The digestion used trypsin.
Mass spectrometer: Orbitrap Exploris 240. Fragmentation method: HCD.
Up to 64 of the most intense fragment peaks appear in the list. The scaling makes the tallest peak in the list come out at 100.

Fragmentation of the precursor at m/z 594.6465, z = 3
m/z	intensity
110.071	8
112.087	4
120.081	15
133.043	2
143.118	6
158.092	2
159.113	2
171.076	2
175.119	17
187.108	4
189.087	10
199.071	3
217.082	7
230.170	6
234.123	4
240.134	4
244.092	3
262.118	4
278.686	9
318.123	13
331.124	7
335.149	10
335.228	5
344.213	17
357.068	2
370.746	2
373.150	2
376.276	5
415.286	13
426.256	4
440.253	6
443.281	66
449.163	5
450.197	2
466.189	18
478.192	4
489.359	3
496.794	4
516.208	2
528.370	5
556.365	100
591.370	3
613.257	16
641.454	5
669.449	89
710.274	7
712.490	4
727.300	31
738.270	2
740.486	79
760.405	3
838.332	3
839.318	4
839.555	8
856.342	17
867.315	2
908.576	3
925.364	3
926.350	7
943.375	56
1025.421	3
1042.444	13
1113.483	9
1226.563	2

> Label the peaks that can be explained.
- y1+ +R, 175.119
- y2+ +C[+57.0215], 335.149
- y3+ +M, 466.189
- y4+ +F, 613.257
- y5+ +N, 727.300
- y6+ +E, 856.342
- y7+ +S, 943.375
- y8+ +V, 1042.444
- y9+ +A, 1113.483
- y10+ +L, 1226.563
- b1+ +[+229.1629]-N, 344.213
- b2+ +V, 443.281
- b3+ +L, 556.365
- b4+ +L, 669.449
- b5+ +A, 740.486
- b6+ +V, 839.555
- y1-NH3+, 158.092
- y2-NH3+, 318.123
- y3-NH3+, 449.163
- y5-NH3+, 710.274
- y6-H2O+, 838.332
- y6-NH3+, 839.318
- y7-H2O+, 925.364
- y7-NH3+, 926.350
- y8-NH3+, 1025.421
- b2-NH3+, 426.256
- b7-H2O+, 908.576
- a2+, 415.286
- a3+, 528.370
- a4+, 641.454
- a5+, 712.490
- int(VS-CO), 159.113
- int(VS), 187.108
- int(SE-CO), 189.087
- int(SE-H2O), 199.071
- int(SE), 217.082
- int(NF-CO), 234.123
- int(EN), 244.092
- int(NF), 262.118
- int(SEN), 331.124
- int(SENF), 478.192
- imm(R-NH3), 112.087
- imm(F), 120.081
- imm(C(cam)), 133.043
- tag ion, 230.170

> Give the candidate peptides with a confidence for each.
[+229.1629]-NVLLAVSENFMC[+57.0215]R (confident)

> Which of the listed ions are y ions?
y1, y2, y3, y4, y5, y6, y7, y8, y9 and y10.